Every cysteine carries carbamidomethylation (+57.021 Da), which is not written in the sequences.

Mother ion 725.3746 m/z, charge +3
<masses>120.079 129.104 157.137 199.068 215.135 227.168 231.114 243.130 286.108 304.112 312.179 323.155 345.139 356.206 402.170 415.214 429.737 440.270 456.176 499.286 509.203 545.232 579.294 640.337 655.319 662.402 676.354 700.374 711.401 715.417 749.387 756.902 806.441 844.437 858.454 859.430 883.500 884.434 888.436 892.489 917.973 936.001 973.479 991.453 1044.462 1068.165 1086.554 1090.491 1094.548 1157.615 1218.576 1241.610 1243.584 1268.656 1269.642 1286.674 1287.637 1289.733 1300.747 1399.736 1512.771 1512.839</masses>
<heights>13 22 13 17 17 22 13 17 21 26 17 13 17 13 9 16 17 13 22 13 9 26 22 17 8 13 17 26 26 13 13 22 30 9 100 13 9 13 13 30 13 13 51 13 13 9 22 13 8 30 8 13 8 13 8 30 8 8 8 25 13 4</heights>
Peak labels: 120.079 immonium F, 199.068 b2-18, 286.108 b3-18, 304.112 b3, 312.179 y2, 429.737 y7(2+), 440.270 y3, 700.374 y12(2+), 711.401 y6, 756.902 y13(2+), 806.441 y14(2+), 858.454 y7, 883.500 y16-18(2+), 892.489 y16(2+), 936.001 y17(2+), 973.479 y8, 1086.554 y9, 1157.615 y10, 1268.656 y11-18, 1269.642 y11-17, 1286.674 y11, 1399.736 y12, 1512.839 y13
Interpretation: [+42.0106]-SSSSTAVLLEAIDFAAEKHR
Reliability: firm
Other contenders: none close
PTMs: acetylation on the N-terminus; Formula: C94H152N26O33; Theoretical neutral mass: 2173.1015 Da; Precursor mass error: +0.2 ppm; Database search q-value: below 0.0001; Organism: Cyprinus carpio; Residues the ladder does not order: S1-S3, T5-A6, A15-E17, H19-R20

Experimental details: This sample is of Cyprinus carpio origin. Recorded for this sample: material: skin mucus; treatment: non-exposed control; group: non-exposed control. Protease: trypsin. Acquisition was done on TripleTOF 5600.